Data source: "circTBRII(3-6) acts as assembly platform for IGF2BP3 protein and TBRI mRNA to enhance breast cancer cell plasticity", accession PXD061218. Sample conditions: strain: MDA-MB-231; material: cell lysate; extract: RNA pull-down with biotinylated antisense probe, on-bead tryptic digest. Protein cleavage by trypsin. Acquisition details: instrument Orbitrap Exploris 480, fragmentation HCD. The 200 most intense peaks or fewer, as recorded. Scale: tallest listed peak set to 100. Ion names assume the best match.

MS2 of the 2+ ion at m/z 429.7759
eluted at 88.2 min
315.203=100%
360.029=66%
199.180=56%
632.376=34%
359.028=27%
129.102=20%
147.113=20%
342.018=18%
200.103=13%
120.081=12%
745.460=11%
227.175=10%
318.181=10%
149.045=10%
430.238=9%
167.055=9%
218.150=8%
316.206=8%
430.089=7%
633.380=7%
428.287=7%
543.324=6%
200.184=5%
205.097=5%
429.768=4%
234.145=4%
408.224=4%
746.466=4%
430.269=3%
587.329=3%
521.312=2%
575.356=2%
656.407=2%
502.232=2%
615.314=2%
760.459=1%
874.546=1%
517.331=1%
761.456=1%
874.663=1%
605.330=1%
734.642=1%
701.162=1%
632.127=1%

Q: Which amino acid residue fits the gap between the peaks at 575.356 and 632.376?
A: Gap of 57.020 observed, consistent with residue mass 57.021 for glycine (G).

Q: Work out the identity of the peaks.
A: y(1) +K (147.113); y(2) +A (218.150); y(3) +P (315.203); y(5) +FI (575.356); y(6) +G (632.376); y(7) +L (745.460); b(2) +LL (227.175); y(1)-18 (129.102); a(2) (199.180); GF internal (205.097); LGF internal (318.181); imm(F) (120.081); a(2) isotope (200.184); y(3) isotope (316.206); y(6) isotope (633.380); y(7) isotope (746.466)

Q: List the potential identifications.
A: LLGFIPAK
ID confidence: 0.99

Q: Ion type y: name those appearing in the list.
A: y1, y2, y3, y5, y6 and y7.